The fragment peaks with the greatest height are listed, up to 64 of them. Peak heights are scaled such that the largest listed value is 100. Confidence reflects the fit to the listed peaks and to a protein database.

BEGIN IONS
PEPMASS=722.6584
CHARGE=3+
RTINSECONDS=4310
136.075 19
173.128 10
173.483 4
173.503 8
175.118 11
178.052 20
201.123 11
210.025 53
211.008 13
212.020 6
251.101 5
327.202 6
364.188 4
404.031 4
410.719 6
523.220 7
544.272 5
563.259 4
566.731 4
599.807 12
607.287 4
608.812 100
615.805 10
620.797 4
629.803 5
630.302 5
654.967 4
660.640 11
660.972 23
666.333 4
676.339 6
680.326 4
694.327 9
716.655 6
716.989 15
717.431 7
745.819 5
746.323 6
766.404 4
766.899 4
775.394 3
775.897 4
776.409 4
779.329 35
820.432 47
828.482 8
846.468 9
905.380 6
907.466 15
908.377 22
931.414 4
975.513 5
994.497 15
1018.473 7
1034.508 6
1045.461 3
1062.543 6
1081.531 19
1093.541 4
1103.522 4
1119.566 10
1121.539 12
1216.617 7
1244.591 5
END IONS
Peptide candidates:
1. ADGYRIPFNSHEGGC[+57.0215]GAAMR 0.90
Chemical formula: C90H136N30O29S2
Monoisotopic mass: 2164.9531 Da
Error: +0.1 ppm
Matched intensity: 32%
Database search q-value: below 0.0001
Measured neutral mass: 2164.953 Da
Order not fixed by the main ion series: A1-D2, G3-R5, P7-N9, G13-M19
What each peak is:
175.118: y1
779.329: y8
908.377: y9
523.220: y10^2+
566.731: y11^2+
745.819: y14^2+
660.640: y18^3+
563.259: b5
676.339: b6
1034.508: b9
1121.539: b10
629.803: b11^2+
694.327: b12^2+
1103.522: b10-H2O
620.797: b11-H2O^2+
1093.541: a10
716.655: precursor-H2O^3+
716.989: precursor-NH3^3+
136.075: imm(Y)
630.302: b11^2+ M+1
660.972: y18^3+ M+1
746.323: y14^2+ M+1
Apparently also in the isolation window: SLYSSSPGGAYVTR/2 at m/z 722.86, with b2 201.123, b3 364.188, y8 820.432, y9 907.466, y10 994.497, y11 1081.531, y12 1244.591

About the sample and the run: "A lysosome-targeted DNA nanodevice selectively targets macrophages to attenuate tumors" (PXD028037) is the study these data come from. Species sampled: Mus musculus. The study asks why tumor-associated macrophages cross-present antigens poorly, linking this to hyperactive lysosomal cysteine protease activity, and tests a lysosome-targeted DNA nanodevice (E64-DNA) that inhibits these proteases in mouse tumor models. Proteomics compared whole-cell lysates of M1 and M2 bone marrow-derived macrophages and sorted M1-like and M2-like tumor-associated macrophages. The peptides result from digestion with trypsin. Instrument: Orbitrap Fusion Lumos (fragmentation by HCD).